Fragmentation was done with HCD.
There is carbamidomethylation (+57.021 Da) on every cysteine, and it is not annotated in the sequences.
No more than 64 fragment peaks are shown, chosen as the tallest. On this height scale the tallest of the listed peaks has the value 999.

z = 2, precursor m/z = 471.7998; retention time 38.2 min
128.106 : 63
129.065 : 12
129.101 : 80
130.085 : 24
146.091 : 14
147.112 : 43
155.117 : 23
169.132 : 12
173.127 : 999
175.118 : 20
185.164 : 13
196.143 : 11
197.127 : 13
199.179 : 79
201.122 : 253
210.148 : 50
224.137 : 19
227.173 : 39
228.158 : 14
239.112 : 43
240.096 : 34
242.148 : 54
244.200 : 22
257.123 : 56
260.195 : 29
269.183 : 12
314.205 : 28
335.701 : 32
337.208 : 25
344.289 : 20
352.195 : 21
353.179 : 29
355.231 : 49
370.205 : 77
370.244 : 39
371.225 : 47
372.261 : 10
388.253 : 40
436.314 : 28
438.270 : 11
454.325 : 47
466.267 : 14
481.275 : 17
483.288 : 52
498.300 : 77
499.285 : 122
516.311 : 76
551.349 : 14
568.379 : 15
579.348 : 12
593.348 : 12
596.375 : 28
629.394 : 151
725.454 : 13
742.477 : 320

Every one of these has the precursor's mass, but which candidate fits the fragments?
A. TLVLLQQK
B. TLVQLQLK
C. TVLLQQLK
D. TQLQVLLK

Answer: C, TVLLQQLK.

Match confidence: 0.99
Annotated peaks: 147.112 (y1), 260.195 (y2), 388.253 (y3), 516.311 (y4), 629.394 (y5), 742.477 (y6), 201.122 (b2), 314.205 (b3), 129.101 (y1-H2O), 130.085 (y1-NH3), 370.244 (y3-H2O), 371.225 (y3-NH3), 498.300 (y4-H2O), 499.285 (y4-NH3), 725.454 (y6-NH3), 173.127 (a2), 199.179 (internal-LL-CO), 227.173 (internal-LL), 242.148 (internal-LQ), 257.123 (internal-QQ), 355.231 (internal-LLQ), 370.205 (internal-LQQ), 483.288 (internal-LLQQ)